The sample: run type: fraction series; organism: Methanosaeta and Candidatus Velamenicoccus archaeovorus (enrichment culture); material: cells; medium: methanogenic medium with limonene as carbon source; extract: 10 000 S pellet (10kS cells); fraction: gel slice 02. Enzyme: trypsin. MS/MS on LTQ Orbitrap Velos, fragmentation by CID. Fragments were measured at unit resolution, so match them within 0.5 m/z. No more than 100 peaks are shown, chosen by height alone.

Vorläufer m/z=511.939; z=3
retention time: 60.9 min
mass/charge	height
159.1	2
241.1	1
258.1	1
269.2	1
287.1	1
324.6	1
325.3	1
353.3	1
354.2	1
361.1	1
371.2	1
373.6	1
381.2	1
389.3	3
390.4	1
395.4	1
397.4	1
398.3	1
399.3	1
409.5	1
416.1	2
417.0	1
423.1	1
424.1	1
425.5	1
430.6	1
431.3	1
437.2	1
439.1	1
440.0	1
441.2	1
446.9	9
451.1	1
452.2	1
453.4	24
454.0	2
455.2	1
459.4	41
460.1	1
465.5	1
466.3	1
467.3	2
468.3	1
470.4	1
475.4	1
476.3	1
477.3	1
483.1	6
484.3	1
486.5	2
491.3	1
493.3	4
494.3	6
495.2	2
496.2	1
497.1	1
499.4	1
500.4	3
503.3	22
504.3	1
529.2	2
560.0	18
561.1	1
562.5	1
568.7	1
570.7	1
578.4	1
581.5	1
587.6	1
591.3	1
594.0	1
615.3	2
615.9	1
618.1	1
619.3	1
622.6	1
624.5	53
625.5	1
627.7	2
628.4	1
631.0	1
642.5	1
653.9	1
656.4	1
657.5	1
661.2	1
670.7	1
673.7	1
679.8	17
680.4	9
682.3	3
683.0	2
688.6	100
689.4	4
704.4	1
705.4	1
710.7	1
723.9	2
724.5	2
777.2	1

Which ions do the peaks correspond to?
159.1 is b2, 389.3 is y6 2+, 446.9 is y7 2+, 453.4 is y11-H2O 3+, 459.4 is y11 3+, 494.3 is y8-H2O 2+, 503.3 is y8 2+, 560.0 is y9 2+, 615.3 is y10-H2O 2+, 624.5 is y10 2+, 680.4 is b12 2+, 688.6 is y11 2+

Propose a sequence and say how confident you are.
SAQELLDEFGLRR
How sure: 99%

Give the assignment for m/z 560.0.
The peak at m/z 560.0 comes from y9 2+, that is, the last 9 residues (LLDEFGLRR), charge 2+.

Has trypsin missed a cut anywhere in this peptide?
Number missed: 1, directly after R12.